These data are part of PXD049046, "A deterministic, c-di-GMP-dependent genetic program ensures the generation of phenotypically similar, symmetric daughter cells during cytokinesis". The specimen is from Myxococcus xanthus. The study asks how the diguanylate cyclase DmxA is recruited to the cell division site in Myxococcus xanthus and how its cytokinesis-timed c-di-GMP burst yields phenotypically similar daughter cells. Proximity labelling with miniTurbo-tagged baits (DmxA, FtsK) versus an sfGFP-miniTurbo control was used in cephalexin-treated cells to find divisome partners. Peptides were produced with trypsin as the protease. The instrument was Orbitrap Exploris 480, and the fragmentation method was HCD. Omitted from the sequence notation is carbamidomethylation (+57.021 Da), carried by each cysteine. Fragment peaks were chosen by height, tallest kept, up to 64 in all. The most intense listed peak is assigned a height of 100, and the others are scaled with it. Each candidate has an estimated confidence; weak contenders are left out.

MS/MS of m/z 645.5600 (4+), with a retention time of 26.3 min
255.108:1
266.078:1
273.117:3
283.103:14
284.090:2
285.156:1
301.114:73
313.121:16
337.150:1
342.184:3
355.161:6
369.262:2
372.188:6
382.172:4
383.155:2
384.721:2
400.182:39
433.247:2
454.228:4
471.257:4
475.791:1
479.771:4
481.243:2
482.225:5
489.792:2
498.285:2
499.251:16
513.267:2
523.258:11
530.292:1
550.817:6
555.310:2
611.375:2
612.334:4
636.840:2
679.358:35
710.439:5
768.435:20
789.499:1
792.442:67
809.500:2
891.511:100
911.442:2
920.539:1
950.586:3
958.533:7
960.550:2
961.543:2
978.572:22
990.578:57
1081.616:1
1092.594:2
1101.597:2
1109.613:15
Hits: {"SGSNEFHGSVFANWTPGTLEGTRK": "tentative, 60%", "another sequence or form": "tentative, 40%"}
Interpreted peaks:
y9: 958.533
y9²⁺: 479.771
y9-NH3²⁺: 471.257
y10²⁺: 530.292